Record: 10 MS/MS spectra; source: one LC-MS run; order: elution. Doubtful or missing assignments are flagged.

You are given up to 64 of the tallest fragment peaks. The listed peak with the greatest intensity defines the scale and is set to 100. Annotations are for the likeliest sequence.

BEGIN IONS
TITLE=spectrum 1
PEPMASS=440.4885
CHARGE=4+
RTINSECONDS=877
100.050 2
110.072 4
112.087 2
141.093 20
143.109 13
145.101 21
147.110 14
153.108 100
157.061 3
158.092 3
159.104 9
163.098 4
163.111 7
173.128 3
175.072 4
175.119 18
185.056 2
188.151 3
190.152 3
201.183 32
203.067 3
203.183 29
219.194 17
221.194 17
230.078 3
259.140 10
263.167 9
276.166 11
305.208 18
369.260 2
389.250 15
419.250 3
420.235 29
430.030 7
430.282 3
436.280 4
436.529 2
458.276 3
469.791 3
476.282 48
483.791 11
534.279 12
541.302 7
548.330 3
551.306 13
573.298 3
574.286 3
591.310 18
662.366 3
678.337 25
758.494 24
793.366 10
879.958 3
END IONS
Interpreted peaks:
175.119  y1
276.166  y2
389.250  y3
476.282  y4
591.310  y5
678.337  y6
793.366  y7
419.250  b1
534.279  b2
483.791  b3++
541.302  b4++
158.092  y1-NH3
259.140  y2-NH3
458.276  y4-H2O
573.298  y5-H2O
574.286  y5-NH3
112.087  imm R-NH3
Candidate: [iTRAQ8plex]-NN[Deamidated]K[iTRAQ8plex]DSN[Deamidated]SLTR [uncertain] / [iTRAQ8plex]-N[Deamidated]NK[iTRAQ8plex]DSN[Deamidated]SLTR [uncertain]
The doubt is over which residue is modified.

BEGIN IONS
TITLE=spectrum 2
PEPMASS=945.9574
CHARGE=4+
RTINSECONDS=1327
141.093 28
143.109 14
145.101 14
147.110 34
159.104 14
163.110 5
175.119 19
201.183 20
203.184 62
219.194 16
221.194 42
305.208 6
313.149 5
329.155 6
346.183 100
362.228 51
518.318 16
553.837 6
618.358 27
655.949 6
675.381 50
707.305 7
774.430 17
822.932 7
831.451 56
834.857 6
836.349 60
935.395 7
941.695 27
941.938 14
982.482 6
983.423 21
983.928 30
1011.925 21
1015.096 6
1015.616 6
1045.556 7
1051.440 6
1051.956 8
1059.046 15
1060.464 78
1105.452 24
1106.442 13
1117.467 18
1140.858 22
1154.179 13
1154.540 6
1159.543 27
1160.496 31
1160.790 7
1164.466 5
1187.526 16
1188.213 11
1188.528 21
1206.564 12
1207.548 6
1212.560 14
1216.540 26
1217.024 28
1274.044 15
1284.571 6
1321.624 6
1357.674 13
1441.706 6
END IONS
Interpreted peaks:
175.119  y1
346.183  y3
836.349  y9
1105.452  y12
983.423  y20++
655.949  y20+++
1011.925  y21++
1060.464  y22++
707.305  y22+++
1117.467  y23++
1216.540  y25++
362.228  b1
518.318  b5++
553.837  b6++
618.358  b7++
675.381  b8++
774.430  b10++
831.451  b11++
982.482  b24+++
329.155  y3-NH3
1051.440  y22-H2O++
1051.956  y22-NH3++
1207.548  y25-H2O++
822.932  b11-NH3++
941.695  precursor-NH3++++
313.149  int NPT
305.208  tag ion
941.938  precursor-NH3++++ isotope
983.928  y20++ isotope
Candidate: [iTRAQ8plex]-GPGSK[iTRAQ8plex]AENPTNPGPGGSGYWRPGN[Deamidated]SGSGSDGNR [probable]
PTMs: an iTRAQ 8-plex tag on the N-terminus, an iTRAQ 8-plex tag on K5 and deamidation on N24
Formula: C144[13C]14H242N50[15N]2O56
Matched intensity: 56%
Residues the ladder does not order: P2-K5, P9-T10, P14-R21, P22-N24, S25-D30, G31-N32

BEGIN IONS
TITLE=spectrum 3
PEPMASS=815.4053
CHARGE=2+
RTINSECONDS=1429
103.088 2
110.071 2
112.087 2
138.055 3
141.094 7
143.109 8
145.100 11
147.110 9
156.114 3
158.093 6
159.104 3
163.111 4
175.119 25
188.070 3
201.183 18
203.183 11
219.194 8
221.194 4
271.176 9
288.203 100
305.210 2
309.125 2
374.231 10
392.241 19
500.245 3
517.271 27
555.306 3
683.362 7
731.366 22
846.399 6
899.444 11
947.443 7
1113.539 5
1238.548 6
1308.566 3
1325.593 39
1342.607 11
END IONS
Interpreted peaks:
175.119  y1
288.203  y2
517.271  y4
731.366  y6
846.399  y7
947.443  y8
1238.548  y10
392.241  b1
555.306  b2
683.362  b3
899.444  b5
1113.539  b7
1342.607  b9
158.093  y1-NH3
271.176  y2-NH3
500.245  y4-NH3
1325.593  b9-NH3
112.087  imm R-NH3
305.210  tag ion
Candidate: [iTRAQ8plex]-SYQTDVDNDLR [secure]
PTMs: an iTRAQ 8-plex tag on the N-terminus
Formula: C61[13C]7H108N19[15N]O26
Matched intensity: 74%
Residues the ladder does not order: V6-D7, N8-D9

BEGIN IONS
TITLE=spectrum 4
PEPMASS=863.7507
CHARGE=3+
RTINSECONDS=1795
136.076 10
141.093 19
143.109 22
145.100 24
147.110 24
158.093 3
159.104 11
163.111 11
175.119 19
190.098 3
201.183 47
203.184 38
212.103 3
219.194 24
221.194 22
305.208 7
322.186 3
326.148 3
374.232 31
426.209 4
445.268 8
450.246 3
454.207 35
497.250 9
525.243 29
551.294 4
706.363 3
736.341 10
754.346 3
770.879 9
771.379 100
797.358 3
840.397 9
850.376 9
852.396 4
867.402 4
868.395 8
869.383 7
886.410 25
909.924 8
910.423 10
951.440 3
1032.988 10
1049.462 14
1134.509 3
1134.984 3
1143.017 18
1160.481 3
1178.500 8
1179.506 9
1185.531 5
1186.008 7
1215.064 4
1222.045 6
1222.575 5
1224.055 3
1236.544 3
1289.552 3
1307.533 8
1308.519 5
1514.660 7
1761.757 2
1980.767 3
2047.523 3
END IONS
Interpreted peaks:
175.119  y1
322.186  y2
450.246  y4
551.294  y5
771.379  y7
886.410  y8
1049.462  y9
1178.500  y10
1307.533  y11
1032.988  y15++
454.207  b1
525.243  b2
736.341  b4
850.376  b5
706.363  b7++
770.879  b8++
909.924  b10++
1134.509  b15++
158.093  y1-NH3
754.346  y7-NH3
868.395  y8-H2O
869.383  y8-NH3
1160.481  y10-H2O
1289.552  y11-H2O
426.209  a1
497.250  a2
212.103  int PN
136.076  imm Y
305.208  tag ion
910.423  b10++ isotope
1179.506  y10 isotope
Candidate: [+304.2054]-C[+45.9877]APNNK[+304.2054]EEYN[+0.9840]GYTGAFR [probable]

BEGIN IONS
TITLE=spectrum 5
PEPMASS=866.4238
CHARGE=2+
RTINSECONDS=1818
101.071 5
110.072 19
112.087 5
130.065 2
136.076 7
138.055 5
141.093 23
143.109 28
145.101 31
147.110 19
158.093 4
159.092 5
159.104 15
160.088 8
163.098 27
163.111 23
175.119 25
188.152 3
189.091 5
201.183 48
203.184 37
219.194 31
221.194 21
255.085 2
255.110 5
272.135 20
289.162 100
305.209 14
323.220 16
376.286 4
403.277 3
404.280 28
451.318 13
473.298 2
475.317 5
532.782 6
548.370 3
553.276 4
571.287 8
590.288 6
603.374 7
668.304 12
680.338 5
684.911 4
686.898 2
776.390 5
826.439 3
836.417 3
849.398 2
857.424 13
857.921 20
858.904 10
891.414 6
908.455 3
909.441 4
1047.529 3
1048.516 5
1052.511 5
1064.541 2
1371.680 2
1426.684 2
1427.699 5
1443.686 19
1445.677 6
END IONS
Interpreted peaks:
175.119  y1
289.162  y2
680.338  y5
908.455  y7
1064.541  y8
532.782  y8++
590.288  y9++
404.280  b1
553.276  b2
668.304  b3
1052.511  b6
1443.686  b9
158.093  y1-NH3
272.135  y2-NH3
891.414  y7-NH3
1047.529  y8-NH3
1426.684  b9-NH3
376.286  a1
857.424  precursor-H2O++
857.921  precursor-NH3++
112.087  imm R-NH3
136.076  imm Y
Candidate: [+304.2054]-VC[+45.9877]N[+0.9840]RVEYLN[+0.9840]NR [favoured]

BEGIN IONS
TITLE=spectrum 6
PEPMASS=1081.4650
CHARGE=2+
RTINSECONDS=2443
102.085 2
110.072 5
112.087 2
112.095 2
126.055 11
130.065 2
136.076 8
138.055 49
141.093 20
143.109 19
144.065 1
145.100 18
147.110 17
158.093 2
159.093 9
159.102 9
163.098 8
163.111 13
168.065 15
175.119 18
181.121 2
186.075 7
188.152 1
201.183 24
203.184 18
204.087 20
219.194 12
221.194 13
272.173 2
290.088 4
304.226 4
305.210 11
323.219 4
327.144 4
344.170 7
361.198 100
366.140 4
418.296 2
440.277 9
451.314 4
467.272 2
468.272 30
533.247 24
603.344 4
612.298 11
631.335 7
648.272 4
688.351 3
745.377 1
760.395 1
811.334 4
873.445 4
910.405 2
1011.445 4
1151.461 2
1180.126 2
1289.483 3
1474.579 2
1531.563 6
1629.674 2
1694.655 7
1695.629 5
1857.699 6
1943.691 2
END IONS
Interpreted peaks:
175.119  y1
361.198  y2
533.247  y4
648.272  y5
811.334  y6
910.405  y7
1011.445  y8
1289.483  y10
1474.579  y12
1694.655  y14
468.272  b1
631.335  b2
688.351  b3
745.377  b4
873.445  b5
1151.461  b7
1629.674  b11
158.093  y1-NH3
344.170  y2-NH3
440.277  a1
603.344  a2
112.087  imm R-NH3
136.076  imm Y
159.093  imm W
305.210  tag ion
Candidate: [+304.2054]-YYGGQC[+45.9877]ETVYN[+0.9840]GDWR [probable]

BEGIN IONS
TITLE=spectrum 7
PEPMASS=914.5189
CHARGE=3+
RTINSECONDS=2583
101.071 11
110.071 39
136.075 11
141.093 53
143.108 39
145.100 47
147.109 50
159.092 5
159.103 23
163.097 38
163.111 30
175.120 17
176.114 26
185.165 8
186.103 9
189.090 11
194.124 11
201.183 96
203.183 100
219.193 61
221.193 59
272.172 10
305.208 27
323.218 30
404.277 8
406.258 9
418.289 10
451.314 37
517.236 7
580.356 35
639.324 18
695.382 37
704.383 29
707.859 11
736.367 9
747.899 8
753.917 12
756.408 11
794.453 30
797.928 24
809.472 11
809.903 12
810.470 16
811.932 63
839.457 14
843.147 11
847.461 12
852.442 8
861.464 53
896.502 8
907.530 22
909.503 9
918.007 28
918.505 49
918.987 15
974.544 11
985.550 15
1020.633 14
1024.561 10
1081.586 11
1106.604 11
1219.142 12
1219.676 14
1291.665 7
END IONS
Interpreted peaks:
451.314  y1
580.356  y2
695.382  y3
794.453  y4
907.530  y5
1020.633  y6
406.258  b1
839.457  b4
1106.604  b7
747.899  b11++
811.932  b12++
861.464  b13++
918.007  b14++
974.544  b15++
1081.586  b17++
809.472  y12-H2O++
918.505  b5-H2O
852.442  b13-H2O++
909.503  b14-NH3++
517.236  int PFSGQ
101.071  imm Q
136.075  imm Y
305.208  tag ion
Candidate: [iTRAQ8plex]-TNYRPGLPFSGQVLLVDEK[iTRAQ8plex] [secure]
PTMs: an iTRAQ 8-plex tag on the N-terminus and an iTRAQ 8-plex tag on K19
Formula: C111[13C]14H201N31[15N]2O35
Matched intensity: 34%
Residues the ladder does not order: N2-R4, P5-L7, P8-G11

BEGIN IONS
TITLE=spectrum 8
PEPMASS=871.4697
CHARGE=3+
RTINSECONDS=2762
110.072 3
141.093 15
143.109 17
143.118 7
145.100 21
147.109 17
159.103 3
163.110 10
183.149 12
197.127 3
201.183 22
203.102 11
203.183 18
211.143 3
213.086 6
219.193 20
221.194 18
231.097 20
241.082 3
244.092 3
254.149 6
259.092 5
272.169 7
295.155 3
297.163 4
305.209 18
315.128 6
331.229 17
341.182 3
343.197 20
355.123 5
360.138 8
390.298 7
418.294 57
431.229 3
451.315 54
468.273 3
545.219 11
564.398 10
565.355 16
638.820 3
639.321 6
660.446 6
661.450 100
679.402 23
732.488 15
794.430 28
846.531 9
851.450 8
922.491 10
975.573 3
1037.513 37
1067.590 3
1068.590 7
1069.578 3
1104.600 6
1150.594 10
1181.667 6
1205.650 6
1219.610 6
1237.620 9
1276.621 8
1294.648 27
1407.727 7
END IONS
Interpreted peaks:
451.315  y1
564.398  y2
661.450  y3
331.229  y3++
732.488  y4
846.531  y5
975.573  y6
1104.600  y7
1205.650  y8
418.294  b1
565.355  b2
679.402  b3
794.430  b4
851.450  b5
922.491  b6
1037.513  b7
1150.594  b8
1237.620  b9
1294.648  b10
1407.727  b11
1219.610  b9-H2O
390.298  a1
183.149  int PL-CO
203.102  int TE-CO
211.143  int PL
213.086  int TE-H2O
231.097  int TE
241.082  int EE-H2O
244.092  int EN
259.092  int EE
315.128  int ENA
360.138  int TEE
305.209  tag ion
Candidate: [iTRAQ8plex]-IFNN[Deamidated]GADLSGITEENAPLK[iTRAQ8plex] [secure]
PTMs: an iTRAQ 8-plex tag on the N-terminus, deamidation on N4 and an iTRAQ 8-plex tag on K19
Formula: C101[13C]14H186N28[15N]2O38
Matched intensity: 66%
Residues the ladder does not order: none

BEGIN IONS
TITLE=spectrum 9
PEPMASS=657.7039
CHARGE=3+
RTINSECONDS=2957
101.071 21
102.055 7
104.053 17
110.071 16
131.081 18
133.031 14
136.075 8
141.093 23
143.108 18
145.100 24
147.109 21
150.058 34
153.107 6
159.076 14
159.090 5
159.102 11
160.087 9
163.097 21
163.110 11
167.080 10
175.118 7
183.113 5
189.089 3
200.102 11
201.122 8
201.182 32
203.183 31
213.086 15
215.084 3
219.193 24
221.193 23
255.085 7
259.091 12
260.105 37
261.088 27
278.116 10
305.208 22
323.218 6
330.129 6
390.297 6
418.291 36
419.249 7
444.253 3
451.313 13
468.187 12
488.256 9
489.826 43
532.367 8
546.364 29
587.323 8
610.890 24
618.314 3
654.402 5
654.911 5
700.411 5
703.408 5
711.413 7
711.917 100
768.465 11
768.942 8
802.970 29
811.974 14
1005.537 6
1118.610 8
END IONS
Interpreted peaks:
150.058  y1
278.116  y2
418.291  b1
546.364  b2
489.826  b3++
610.890  b5++
654.402  b6++
711.917  b7++
768.465  b8++
811.974  b9++
260.105  y2-H2O
261.088  y2-NH3
703.408  b7-NH3++
802.970  b9-H2O++
390.297  a1
101.071  imm Q
102.055  imm E
104.053  imm M
305.208  tag ion
Candidate: [iTRAQ8plex]-IQK[iTRAQ8plex]LESDISAQM [secure]
PTMs: an iTRAQ 8-plex tag on the N-terminus and an iTRAQ 8-plex tag on K3
Formula: C71[13C]14H147N21[15N]2O27S
Matched intensity: 48%
Residues the ladder does not order: L4-E5

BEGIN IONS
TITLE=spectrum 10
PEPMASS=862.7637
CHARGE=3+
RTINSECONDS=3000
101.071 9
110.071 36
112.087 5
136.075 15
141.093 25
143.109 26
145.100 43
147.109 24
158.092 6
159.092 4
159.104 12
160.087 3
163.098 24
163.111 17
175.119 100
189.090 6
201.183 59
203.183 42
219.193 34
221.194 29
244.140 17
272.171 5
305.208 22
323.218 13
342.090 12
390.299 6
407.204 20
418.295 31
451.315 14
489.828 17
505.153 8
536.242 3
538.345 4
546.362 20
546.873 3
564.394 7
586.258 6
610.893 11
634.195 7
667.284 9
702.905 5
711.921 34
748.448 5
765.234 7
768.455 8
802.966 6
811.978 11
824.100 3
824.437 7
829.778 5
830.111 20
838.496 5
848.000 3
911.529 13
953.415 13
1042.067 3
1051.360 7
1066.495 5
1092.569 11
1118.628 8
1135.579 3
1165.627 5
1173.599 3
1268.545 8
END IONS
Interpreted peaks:
175.119  y1
418.295  b1
489.828  b3++
610.893  b5++
711.921  b7++
768.455  b8++
811.978  b9++
911.529  b11++
158.092  y1-NH3
802.966  b9-H2O++
838.496  b10-H2O++
390.299  a1
101.071  imm Q
112.087  imm R-NH3
136.075  imm Y
Candidate: [+304.2054]-IQK[+304.2054]LESDISAQM[+15.9949]EYC[+45.9877]R with an M+2 precursor [outside chance] / [+304.2054]-IQK[+304.2054]LESDISAQ[+0.9840]M[+15.9949]EYC[+45.9877]R with an M+1 precursor [outside chance]
Deamidation and a 13C precursor both add about 1 Da.

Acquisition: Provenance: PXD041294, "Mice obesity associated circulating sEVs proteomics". The study asks how obesity changes the protein cargo of circulating small extracellular vesicles (sEVs) and how this affects breast cancer. Plasma sEVs from C57BL/6 mice fed a high fat diet or a matched control diet (4 female and 4 male each) were profiled by iTRAQ 8-plex quantitative proteomics, with all groups pooled into one labelled mixture. Plasma/serum diluted in PBS, differential centrifugation, ultracentrifugation at 160,000 x g with 0.22 µm filtration to isolate sEVs; trypsin digestion, iTRAQ 8-plex labelling, two-dimensional LC, Q Exactive Orbitrap DDA top 20. Experimental condition: organism: Mus musculus; strain: C57BL/6; material: circulating small extracellular vesicles from blood; extract: ultracentrifugation-purified small extracellular vesicles, tryptic peptides; diet: control diet and high fat diet samples mixed (iTRAQ). The peptides come from proteins digested with trypsin. Instrument of acquisition: Q Exactive.